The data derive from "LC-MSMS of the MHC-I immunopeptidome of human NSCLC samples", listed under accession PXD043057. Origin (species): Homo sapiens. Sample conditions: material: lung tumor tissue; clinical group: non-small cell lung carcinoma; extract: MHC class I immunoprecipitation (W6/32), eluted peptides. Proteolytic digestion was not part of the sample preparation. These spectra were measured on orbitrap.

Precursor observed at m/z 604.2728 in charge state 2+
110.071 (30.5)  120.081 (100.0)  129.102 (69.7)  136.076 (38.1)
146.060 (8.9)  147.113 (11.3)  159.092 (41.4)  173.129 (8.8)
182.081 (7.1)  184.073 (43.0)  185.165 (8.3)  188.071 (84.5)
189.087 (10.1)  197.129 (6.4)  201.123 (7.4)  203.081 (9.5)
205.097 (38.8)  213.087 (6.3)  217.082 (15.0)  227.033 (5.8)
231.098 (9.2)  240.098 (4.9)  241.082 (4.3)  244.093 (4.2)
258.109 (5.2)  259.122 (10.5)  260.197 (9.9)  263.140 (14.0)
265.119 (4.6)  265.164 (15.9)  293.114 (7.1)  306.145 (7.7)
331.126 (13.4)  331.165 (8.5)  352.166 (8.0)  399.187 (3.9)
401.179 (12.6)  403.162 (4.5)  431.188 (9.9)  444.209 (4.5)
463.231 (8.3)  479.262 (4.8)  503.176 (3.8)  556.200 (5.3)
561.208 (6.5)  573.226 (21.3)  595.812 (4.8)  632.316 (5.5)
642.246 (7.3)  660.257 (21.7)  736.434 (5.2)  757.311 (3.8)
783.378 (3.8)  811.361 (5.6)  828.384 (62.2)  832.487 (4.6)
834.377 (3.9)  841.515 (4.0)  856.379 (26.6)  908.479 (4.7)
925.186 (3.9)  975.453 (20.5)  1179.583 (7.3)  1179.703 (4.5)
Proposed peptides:
* REDGDSPVFW (high)
Elemental formula: C54H74N14O18
Precursor mass error: +0.4 ppm
Bonds covered: 6 of 9
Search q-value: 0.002
Protein's organism: Homo sapiens
Measured neutral mass: 1206.531 Da
Order not shown by the fragments: R1-D3, G4-D5
What each peak is:
y_1+ 205.097
y_2+ 352.166
b_3+ 401.179
b_5+ 573.226
b_6+ 660.257
b_7+ 757.311
b_8+ 856.379
b_5-NH3+ 556.200
b_6-H2O+ 642.246
a_8+ 828.384
DSPV internal 399.187
Imm-F 120.081
Imm-W 159.092